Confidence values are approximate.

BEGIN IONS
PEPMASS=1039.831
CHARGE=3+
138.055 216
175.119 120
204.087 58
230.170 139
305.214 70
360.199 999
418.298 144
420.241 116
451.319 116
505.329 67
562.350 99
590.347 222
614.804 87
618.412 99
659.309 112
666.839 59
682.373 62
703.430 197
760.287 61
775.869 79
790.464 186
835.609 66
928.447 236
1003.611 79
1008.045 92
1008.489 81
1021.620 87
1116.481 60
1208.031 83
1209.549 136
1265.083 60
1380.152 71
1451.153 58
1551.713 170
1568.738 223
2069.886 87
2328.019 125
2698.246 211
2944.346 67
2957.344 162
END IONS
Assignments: 175.119 [y1]; 305.214 [tag ion]; 360.199 [y4]; 420.241 [b1]; 562.350 [a3]; 590.347 [b3]; 614.804 [y13++]; 659.309 [y7]; 703.430 [b4]; 775.869 [y17-H2O++]; 790.464 [b5]; 928.447 [y10]; 1208.031 [y25++]; 1551.713 [y17-NH3]; 1568.738 [y17]; 2069.886 [y21-NH3]; 2328.019 [y24]; 2698.246 [y28]
Peptide call: (tmtpro)-DGLLSPGSW(diox)NGEPGGEGSRPATPSDGAGR
Estimated probability: 0.35
Alternative assignments: something unlisted 0.65
Measured neutral mass: 3116.471 Da

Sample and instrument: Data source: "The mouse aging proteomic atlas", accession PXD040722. The origin of the sample is Mus musculus. The sample: strain: C57BL/6J; genotype: wild type; mixed in run: ages 6, 15, 24 and 30 months. Digestion enzyme: trypsin. The data come from Orbitrap Fusion Lumos.